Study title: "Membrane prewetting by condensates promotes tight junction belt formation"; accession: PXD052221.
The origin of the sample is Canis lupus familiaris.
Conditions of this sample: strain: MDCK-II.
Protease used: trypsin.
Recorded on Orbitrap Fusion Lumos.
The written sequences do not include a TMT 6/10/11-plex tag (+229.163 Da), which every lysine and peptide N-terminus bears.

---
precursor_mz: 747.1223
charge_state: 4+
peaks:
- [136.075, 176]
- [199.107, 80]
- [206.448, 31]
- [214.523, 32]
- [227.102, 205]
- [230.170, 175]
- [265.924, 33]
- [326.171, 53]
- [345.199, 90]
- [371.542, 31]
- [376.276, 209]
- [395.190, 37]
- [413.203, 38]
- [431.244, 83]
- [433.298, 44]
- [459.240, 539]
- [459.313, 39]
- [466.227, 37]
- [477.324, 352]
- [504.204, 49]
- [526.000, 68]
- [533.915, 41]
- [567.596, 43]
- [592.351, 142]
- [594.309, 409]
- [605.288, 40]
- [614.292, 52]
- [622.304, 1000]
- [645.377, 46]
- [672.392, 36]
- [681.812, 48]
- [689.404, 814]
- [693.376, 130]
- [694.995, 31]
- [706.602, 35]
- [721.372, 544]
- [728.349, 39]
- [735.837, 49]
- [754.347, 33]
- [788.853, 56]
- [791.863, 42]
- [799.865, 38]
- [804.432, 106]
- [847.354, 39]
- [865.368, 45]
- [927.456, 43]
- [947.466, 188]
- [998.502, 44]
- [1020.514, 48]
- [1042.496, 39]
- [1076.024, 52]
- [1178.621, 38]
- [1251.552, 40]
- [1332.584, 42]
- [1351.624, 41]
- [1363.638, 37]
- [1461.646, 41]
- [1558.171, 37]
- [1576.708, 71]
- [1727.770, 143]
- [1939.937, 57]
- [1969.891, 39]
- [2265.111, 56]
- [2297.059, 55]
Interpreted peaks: 136.075: imm Y | 199.107: int(PE-CO) | 227.102: int(PE) | 230.170: tag ion | 326.171: int(VPE) | 345.199: b1 | 376.276: y1 | 413.203: int(PEVS) | 431.244: a2 | 459.240: b2 | 459.313: y2-H2O | 477.324: y2 | 592.351: y3 | 594.309: a3 | 622.304: b3 | 689.404: y4 | 693.376: a4 | 721.372: b4 | 804.432: y5 | 947.466: b6 | 1076.024: y17-NH3(2+) | 1727.770: b13 | 1939.937: y15 | 2265.111: y18 | 2297.059: b18
ID: DNYVPEVSALDQEIIEVDPDTK and a calcium ion in place of two protons (+37.947 Da), position not fixed by the fragments
Certainty: 0.90
Organism: Canis lupus